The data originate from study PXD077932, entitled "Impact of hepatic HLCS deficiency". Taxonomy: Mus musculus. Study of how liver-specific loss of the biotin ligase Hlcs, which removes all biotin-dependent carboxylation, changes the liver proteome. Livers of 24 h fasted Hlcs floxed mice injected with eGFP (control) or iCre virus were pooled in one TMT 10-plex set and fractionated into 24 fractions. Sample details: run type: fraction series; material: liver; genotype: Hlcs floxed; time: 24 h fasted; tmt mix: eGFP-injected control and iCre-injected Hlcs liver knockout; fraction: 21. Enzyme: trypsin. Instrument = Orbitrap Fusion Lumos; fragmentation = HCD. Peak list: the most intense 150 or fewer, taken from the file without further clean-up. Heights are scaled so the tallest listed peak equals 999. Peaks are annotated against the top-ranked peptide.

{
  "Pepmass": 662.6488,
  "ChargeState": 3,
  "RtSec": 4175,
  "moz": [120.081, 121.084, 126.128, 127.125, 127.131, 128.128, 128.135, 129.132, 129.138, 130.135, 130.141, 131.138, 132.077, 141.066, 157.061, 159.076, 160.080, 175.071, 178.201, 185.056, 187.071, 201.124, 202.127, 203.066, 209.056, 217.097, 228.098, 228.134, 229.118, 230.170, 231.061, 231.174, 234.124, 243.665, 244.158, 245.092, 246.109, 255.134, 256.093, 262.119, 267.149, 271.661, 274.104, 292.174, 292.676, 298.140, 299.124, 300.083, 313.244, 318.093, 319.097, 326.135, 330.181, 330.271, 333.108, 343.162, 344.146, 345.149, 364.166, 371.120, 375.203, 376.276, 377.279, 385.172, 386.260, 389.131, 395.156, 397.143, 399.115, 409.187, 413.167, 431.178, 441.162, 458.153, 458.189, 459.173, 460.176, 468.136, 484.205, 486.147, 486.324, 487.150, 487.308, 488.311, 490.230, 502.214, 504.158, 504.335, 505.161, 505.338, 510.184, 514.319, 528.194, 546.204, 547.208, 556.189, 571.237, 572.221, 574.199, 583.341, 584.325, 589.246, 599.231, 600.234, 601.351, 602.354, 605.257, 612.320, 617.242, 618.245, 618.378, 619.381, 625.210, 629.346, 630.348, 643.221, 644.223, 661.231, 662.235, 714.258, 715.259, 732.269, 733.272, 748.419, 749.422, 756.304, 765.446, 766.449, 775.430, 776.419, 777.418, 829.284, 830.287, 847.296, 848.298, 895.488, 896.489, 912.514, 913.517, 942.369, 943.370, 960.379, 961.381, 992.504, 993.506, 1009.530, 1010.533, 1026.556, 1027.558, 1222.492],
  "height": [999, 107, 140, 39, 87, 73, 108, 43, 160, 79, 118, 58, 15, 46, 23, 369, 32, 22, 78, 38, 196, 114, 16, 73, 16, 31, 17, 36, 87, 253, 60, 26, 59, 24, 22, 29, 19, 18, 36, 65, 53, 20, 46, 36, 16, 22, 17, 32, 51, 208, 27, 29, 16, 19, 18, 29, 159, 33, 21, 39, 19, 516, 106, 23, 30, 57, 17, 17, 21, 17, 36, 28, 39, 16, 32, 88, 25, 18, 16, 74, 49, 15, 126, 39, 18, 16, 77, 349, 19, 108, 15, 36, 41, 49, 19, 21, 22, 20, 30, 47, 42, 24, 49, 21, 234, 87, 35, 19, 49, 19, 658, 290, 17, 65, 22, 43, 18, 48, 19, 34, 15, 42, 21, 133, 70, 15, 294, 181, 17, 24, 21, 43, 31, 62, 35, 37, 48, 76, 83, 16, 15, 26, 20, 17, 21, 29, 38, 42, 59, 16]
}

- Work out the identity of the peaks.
  120.081 → imm. F
121.084 → imm. F 13C
126.128 → reporter ion
127.125 → reporter ion
127.131 → reporter ion
128.128 → reporter ion
128.135 → reporter ion
129.132 → reporter ion
129.138 → reporter ion
130.135 → reporter ion
130.141 → reporter ion
131.138 → reporter ion
159.076 → a2+
160.080 → a2+ 13C
175.071 → internal SD-CO
185.056 → internal SD-H2O
187.071 → b2+
201.124 → internal DL-CO
202.127 → internal DL-CO 13C
203.066 → internal SD
228.134 → internal LN
229.118 → internal DL
230.170 → intact tag
231.061 → internal DD
231.174 → intact tag 13C
234.124 → internal NF-CO
244.158 → y2-NH3++
246.109 → a3+
256.093 → b3-H2O+
262.119 → internal NF
274.104 → b3+
300.083 → internal SDD-H2O
318.093 → internal SDD
319.097 → internal SDD 13C
343.162 → internal DLN
344.146 → internal DDL
345.149 → internal DDL 13C
371.120 → b4-H2O+
375.203 → internal LNF
376.276 → y1+
377.279 → y1+ 13C
389.131 → b4+
409.187 → internal NFF
431.178 → internal SDDL
458.189 → internal DDLN
459.173 → internal DDLD
460.176 → internal DDLD 13C
486.147 → b5-H2O+
486.324 → y2-H2O+
487.150 → b5-H2O+ 13C
487.308 → y2-NH3+
488.311 → y2-NH3+ 13C
490.230 → internal DLNF
504.158 → b5+
504.335 → y2+
505.161 → b5+ 13C
505.338 → y2+ 13C
589.246 → a6+
599.231 → b6-H2O+
600.234 → b6-H2O+ 13C
601.351 → y3-NH3+
602.354 → y3-NH3+ 13C
617.242 → b6+
618.245 → b6+ 13C
618.378 → y3+
619.381 → y3+ 13C
714.258 → b7-H2O+
715.259 → b7-H2O+ 13C
732.269 → b7+
733.272 → b7+ 13C
748.419 → y4-NH3+
749.422 → y4-NH3+ 13C
765.446 → y4+
766.449 → y4+ 13C
829.284 → b8-H2O+
830.287 → b8-H2O+ 13C
847.296 → b8+
848.298 → b8+ 13C
895.488 → y5-NH3+
912.514 → y5+
913.517 → y5+ 13C
942.369 → b9-H2O+
943.370 → b9-H2O+ 13C
960.379 → b9+
961.381 → b9+ 13C
1009.530 → y6-NH3+
1026.556 → y6+

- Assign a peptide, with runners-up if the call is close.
  DASDDLDDLNFFNQK(+229.16) (confidence 99%)